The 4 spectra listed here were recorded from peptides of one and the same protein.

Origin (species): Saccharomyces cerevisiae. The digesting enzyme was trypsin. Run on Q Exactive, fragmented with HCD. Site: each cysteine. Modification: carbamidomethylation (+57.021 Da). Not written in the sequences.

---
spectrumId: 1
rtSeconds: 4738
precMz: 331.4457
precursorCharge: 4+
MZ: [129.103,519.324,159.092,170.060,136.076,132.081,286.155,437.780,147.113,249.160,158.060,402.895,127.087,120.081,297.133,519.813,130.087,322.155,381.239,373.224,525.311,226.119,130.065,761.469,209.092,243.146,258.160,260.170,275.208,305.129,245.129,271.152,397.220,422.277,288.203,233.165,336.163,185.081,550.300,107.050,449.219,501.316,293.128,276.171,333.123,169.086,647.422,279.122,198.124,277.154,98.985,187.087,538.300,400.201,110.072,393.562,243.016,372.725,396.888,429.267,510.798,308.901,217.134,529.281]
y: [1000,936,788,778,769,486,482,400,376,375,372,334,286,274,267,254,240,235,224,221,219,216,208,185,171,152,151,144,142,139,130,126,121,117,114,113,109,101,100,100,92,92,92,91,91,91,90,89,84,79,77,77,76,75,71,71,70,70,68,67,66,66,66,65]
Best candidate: VWYLNKPFKK
Reliability: 99%
Fragment annotation: imm F (120.081), y1-H2O (129.103), y1-NH3 (130.087), imm Y (136.076), y1 (147.113), imm W (159.092), int. PF-CO (217.134), int. NK (243.146), int. PF (245.129), int. YL-CO (249.160), a2 (258.160), y4 2+ (260.170), y2 (275.208), int. FK (276.171), int. YL (277.154), b2 (286.155), y6-NH3 2+ (372.725), int. KPF (373.224), y6 2+ (381.239), y3 (422.277), y7-NH3 2+ (429.267), y7 2+ (437.780), b3 (449.219), y4-H2O (501.316), y8-NH3 2+ (510.798), y4 (519.324), y5 (647.422), y6 (761.469)

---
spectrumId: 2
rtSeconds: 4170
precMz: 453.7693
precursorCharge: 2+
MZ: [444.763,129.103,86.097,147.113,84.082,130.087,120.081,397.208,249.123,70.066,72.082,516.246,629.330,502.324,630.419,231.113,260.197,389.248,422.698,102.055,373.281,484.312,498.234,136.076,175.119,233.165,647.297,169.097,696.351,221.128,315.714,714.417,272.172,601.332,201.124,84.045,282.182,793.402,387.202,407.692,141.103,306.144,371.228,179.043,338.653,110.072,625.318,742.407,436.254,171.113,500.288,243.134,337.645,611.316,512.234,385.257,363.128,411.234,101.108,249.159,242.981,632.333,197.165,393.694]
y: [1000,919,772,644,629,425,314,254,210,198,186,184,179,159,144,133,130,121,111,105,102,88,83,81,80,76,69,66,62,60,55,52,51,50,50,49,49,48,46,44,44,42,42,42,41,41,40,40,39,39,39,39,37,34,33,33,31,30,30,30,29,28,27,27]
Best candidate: EFKELLK
Reliability: 99%
Fragment annotation: imm E-H2O (84.045), imm K-NH3 (84.082), imm L/I (86.097), imm K (101.108), a1 (102.055), imm F (120.081), y1-H2O (129.103), y1-NH3 (130.087), y1 (147.113), int. EL (243.134), a2 (249.123), y2 (260.197), y5 2+ (315.714), int. KEL (371.228), y3 (373.281), b3-H2O (387.202), y6 2+ (389.248), precursor-H2O 2+ (444.763), y4-H2O (484.312), y4 (502.324), b4-H2O (516.246), b5-H2O (629.330), y5 (630.419), b6-H2O (742.407)

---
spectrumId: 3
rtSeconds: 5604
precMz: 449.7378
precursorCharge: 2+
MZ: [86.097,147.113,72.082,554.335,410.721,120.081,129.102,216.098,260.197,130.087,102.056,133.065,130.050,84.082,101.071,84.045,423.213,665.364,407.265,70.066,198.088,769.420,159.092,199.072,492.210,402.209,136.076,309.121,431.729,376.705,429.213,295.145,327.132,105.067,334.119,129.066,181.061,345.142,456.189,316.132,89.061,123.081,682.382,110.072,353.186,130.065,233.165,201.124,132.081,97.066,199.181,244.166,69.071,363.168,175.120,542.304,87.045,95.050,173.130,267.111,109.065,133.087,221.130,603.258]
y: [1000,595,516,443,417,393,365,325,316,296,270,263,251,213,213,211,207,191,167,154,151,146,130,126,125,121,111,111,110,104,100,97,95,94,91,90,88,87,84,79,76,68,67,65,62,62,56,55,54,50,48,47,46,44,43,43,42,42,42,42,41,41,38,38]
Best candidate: [Acetyl]-SSQFFLK
Reliability: 99%
Fragment annotation: imm Q-NH3 (84.045), imm K-NH3 (84.082), imm L/I (86.097), imm Q (101.071), a1 (102.056), imm F (120.081), y1-H2O (129.102), b1 (130.050), y1-NH3 (130.087), y1 (147.113), int. SQ-H2O (198.088), b2-H2O (199.072), int. SQ (216.098), y2 (260.197), int. FF (295.145), b3-H2O (327.132), b3 (345.142), int. SQF (363.168), y6-NH3 2+ (376.705), y3 (407.265), b4 (492.210), y4 (554.335), y5-NH3 (665.364), y6 (769.420)

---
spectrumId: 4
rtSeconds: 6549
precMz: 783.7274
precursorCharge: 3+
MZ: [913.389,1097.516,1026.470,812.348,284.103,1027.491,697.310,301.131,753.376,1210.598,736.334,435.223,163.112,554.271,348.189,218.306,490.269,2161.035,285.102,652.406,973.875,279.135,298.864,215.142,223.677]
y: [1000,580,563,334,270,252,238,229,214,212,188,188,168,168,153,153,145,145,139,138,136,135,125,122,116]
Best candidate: WNPLGNAILCLAITDFDSSNK
Reliability: 99%
Fragment annotation: int. IT (215.142), b2-NH3 (284.103), b2 (301.131), y3 (348.189), y4 (435.223), y6 (697.310), b7-NH3 (736.334), b7 (753.376), y7 (812.348), y8 (913.389), y9 (1026.470), y10 (1097.516), y11 (1210.598)

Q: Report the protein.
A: Eukaryotic translation initiation factor 2A (YGR054W, P53235).

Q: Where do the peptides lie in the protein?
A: SSQFFLK (2-8), VWYLNKPFKK (104-113), WNPLGNAILCLAITDFDSSNK (240-260), EFKELLK (420-426).

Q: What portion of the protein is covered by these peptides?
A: The peptides include 45 of the 642 residues of the protein (7%).